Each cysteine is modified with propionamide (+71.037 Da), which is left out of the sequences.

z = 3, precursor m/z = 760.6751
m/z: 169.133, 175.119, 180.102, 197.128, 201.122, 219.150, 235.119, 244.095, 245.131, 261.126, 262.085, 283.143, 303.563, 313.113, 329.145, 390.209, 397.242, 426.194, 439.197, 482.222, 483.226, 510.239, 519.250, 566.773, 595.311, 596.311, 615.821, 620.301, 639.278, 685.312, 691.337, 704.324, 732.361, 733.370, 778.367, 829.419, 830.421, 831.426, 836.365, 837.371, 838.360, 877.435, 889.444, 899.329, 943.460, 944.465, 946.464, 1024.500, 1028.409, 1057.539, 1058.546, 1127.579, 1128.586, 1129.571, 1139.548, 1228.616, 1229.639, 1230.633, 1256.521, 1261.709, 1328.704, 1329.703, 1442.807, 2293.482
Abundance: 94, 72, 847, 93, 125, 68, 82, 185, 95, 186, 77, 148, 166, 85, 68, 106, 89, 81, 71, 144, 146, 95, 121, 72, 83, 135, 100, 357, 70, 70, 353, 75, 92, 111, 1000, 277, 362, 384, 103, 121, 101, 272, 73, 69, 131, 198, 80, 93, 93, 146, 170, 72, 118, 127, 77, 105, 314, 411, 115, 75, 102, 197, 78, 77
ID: FYQAEMEELDFVSATEQSR (prob. 99%)
Mods: none
Elemental formula: C99H146N24O36S
Mass error: -0.8 ppm
Neutral mass: 2279.003 Da
What each peak is:
m/z 175.12: y1
m/z 390.21: y3
m/z 519.25: y4
m/z 620.30: y5
m/z 691.34: y6
m/z 778.37: y7
m/z 877.44: y8
m/z 1024.50: y9
m/z 1139.55: y10
m/z 439.20: b3
m/z 510.24: b4
m/z 639.28: b5
m/z 1028.41: b8
m/z 1256.52: b10
m/z 283.14: a2
m/z 329.15: internal-QAE

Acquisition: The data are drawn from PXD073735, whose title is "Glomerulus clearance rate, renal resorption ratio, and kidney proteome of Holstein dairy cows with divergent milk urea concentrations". The material is from Bos taurus. Kidney cortex and medulla powder was lysed, separated by SDS-PAGE, and each lane cut into 10 slices for in-gel trypsin digestion. Peptides were run on EASY-nLC 1200 C18 nanoLC with a Q Exactive HF Orbitrap; slice data merged per animal. Sample conditions: strain: German Holstein; material: kidney cortex and medulla; medium: total mixed ration, 15% crude protein. The enzyme used for digestion was trypsin. Instrument: Q Exactive HF.